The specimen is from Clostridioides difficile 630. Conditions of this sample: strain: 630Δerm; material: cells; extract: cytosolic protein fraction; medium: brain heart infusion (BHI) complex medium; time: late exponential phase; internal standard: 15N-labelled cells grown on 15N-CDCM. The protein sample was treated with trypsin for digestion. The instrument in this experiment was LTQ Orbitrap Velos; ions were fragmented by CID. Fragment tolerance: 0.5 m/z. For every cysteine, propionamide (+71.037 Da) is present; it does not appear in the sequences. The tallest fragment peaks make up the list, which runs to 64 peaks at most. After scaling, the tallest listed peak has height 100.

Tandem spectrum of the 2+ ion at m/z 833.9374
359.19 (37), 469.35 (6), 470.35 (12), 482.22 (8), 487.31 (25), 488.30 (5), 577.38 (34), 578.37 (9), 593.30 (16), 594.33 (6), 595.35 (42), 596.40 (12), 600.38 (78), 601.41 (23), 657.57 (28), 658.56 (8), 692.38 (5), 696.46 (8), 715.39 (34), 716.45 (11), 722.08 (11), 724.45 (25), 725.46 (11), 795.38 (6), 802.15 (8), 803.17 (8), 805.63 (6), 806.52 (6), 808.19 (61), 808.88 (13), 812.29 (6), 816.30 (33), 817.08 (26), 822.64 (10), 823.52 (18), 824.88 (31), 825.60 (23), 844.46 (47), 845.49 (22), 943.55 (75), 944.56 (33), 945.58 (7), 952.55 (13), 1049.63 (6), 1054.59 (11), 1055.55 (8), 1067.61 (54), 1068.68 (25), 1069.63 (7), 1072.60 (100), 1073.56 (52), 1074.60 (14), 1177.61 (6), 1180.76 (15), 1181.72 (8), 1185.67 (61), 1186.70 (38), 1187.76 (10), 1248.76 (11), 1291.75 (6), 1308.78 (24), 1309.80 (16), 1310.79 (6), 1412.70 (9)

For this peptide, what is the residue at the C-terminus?
That is arginine (R).

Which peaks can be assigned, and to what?
359.19: y3
487.31: y4
600.38: y5
715.39: y6
844.46: y7
943.55: y8
1072.60: y9
1185.67: y10
593.30: y10++
657.57: y11++
722.08: y12++
482.22: b4
595.35: b5
724.45: b6
823.52: b7
952.55: b8
1067.61: b9
1180.76: b10
1308.78: b11
469.35: y4-H2O
470.35: y4-NH3
1054.59: y9-H2O
577.38: b5-H2O
805.63: b7-H2O
1049.63: b9-H2O
1291.75: b11-NH3
696.46: a6
824.88: precursor-H2O++
488.30: y4 iso1
596.40: b5 iso1
601.41: y5 iso1
716.45: y6 iso1
725.46: b6 iso1
845.49: y7 iso1
944.56: y8 iso1
1068.68: b9 iso1
1073.56: y9 iso1
1181.72: b10 iso1
1186.70: y10 iso1
1309.80: b11 iso1

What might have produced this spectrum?
#1 [-17.0265]-QLEKLEVEDIQPSR [99%]

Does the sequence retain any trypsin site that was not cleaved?
Yes, 1; the enzyme did not cut after K4.